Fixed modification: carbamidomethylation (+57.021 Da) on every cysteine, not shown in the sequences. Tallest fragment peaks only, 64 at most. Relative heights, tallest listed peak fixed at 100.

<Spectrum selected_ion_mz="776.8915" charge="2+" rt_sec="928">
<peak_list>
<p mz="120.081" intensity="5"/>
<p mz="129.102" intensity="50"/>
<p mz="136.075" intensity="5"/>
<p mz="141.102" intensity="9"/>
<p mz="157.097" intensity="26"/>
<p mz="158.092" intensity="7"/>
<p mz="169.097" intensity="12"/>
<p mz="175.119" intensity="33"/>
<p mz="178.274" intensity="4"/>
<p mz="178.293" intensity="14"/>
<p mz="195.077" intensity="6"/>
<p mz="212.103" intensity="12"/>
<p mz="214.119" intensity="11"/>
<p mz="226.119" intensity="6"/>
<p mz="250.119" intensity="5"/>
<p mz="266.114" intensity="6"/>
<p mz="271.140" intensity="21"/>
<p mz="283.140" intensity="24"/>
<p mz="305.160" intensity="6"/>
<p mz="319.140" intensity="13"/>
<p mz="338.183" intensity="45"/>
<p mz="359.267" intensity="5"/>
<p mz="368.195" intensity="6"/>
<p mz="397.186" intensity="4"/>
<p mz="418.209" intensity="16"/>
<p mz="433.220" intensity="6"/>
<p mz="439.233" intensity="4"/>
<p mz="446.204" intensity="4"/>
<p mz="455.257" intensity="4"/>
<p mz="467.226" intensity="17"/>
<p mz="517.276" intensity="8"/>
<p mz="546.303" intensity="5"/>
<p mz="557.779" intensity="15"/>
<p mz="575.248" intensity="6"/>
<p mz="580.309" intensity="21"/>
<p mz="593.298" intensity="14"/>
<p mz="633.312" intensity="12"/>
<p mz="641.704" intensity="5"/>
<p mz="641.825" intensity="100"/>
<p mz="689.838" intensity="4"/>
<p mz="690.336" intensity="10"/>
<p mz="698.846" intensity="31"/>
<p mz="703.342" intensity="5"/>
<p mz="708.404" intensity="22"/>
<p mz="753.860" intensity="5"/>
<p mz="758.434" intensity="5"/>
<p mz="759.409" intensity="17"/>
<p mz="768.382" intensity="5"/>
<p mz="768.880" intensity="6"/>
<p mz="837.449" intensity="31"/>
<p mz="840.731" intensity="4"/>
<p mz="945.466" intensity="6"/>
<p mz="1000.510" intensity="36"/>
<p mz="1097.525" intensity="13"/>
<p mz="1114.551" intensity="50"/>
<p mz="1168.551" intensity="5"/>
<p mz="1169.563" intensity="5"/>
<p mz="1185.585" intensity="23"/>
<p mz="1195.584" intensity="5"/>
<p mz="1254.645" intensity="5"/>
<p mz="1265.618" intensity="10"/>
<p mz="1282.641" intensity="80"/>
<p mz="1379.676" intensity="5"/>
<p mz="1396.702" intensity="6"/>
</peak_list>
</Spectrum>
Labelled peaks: 175.12 y1 | 338.18 y2 | 467.23 y3 | 580.31 y4 | 708.40 y5 | 837.45 y6 | 1000.51 y7 | 1114.55 y8 | 557.78 y8^2 | 1185.59 y9 | 593.30 y9^2 | 1282.64 y10 | 641.83 y10^2 | 698.85 y11^2 | 157.10 b2 | 271.14 b3 | 368.20 b4 | 439.23 b5 | 689.84 b12^2 | 158.09 y1-NH3 | 1097.53 y8-NH3 | 1265.62 y10-NH3 | 633.31 y10-NH3^2 | 690.34 y11-NH3^2 | 129.10 a2 | 768.38 precursor-NH3^2 | 141.10 int. PA-CO | 169.10 int. PA | 212.10 int. NP | 214.12 int. VN | 283.14 int. NPA | 397.19 int. NPAN | 446.20 int. PANY | 575.25 int. PANYE | 703.34 int. PANYEK | 136.08 imm(Y) | 768.88 precursor-NH3^2 isotope
Assignment: GVNPANYEKLEYR [0.99]
PTMs: none
Theoretical neutral mass: 1551.7682 Da
Error: +0.2 ppm
Explained intensity: 81%
Cleavages seen: 11 of 12
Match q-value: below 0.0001
Taxon: Mus musculus
Residues the ladder does not order: G1-V2

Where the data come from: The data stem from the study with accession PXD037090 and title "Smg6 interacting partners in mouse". Source species: Mus musculus. Conditions of this sample: material: chromatoid body from testis; genotype: Smg6 germ-cell conditional knockout (Ngn3-Cre); extract: DDX4 immunoprecipitation (chromatoid body isolation). Protease used: trypsin. Fragmentation by HCD; spectra measured on LTQ Orbitrap Elite.